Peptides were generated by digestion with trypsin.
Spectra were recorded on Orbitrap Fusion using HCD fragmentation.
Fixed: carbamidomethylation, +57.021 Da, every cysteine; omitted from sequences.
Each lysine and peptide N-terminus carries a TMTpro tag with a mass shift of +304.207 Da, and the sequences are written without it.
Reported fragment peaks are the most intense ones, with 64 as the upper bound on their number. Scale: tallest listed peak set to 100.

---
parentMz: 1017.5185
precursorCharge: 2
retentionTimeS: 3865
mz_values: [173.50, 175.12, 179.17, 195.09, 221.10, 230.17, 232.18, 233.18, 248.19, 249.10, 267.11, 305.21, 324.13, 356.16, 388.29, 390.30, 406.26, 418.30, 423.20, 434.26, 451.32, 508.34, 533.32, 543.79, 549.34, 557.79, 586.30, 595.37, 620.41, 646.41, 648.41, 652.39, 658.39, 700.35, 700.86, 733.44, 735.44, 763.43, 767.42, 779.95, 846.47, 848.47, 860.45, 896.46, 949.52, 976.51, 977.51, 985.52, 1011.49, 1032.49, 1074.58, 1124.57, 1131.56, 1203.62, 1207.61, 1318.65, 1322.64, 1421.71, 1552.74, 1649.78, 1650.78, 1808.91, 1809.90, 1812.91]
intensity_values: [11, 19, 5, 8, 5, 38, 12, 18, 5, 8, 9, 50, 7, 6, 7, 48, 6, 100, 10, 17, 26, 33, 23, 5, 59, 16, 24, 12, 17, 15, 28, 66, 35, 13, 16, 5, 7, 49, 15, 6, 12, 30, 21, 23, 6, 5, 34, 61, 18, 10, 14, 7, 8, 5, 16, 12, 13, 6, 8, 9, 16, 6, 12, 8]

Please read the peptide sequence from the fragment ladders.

In neutral form, the 2+ precursor at m/z 1017.5185 has a mass of 2033.022 Da.

y series, C-terminal end first, starting from the mass of water plus a proton (19.018):
y1 451.32: +432.30 = K(+304.21)
y2 508.34: +57.02 = G
y3 595.37: +87.03 = S
y4 652.39: +57.02 = G
y5 767.42: +115.03 = D
y6 896.46: +129.04 = E
y7 1011.49: +115.03 = D
y8 1124.57: +113.08 = L/I
Last y ion to MH+: 909.46 = residues not identified by this step

Reading the b ions from the N-terminus, with a proton (1.007) as the start:
b1 418.30: +417.29 = L/I with the terminal +304.21
b2 549.34: +131.04 = M
b3 648.41: +99.07 = V
b4 763.43: +115.02 = D

Across the two ladders, b 763.43 to the complement of y 1124.57: 147.04 = M(+15.99)

matched_peptide = IMVDM(ox)LDEDGSGK; calculated_mass = 2033.031 Da. These steps cannot tell L from I.

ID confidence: near certain
Identified fragments: 451.32 y1, 508.34 y2, 595.37 y3, 652.39 y4, 767.42 y5, 896.46 y6, 1011.49 y7, 1124.57 y8, 418.30 b1, 549.34 b2, 648.41 b3, 763.43 b4, 1207.61 y9-CH4SO, 1322.64 y10-CH4SO, 1421.71 y11-CH4SO, 1552.74 y12-CH4SO, 846.47 b5-CH4SO, 1074.58 b7-CH4SO, 1203.62 b8-CH4SO, 1318.65 b9-CH4SO, 390.30 a1, 620.41 a3, 735.44 a4, 985.52 prec-CH4SO^2, 305.21 intact tag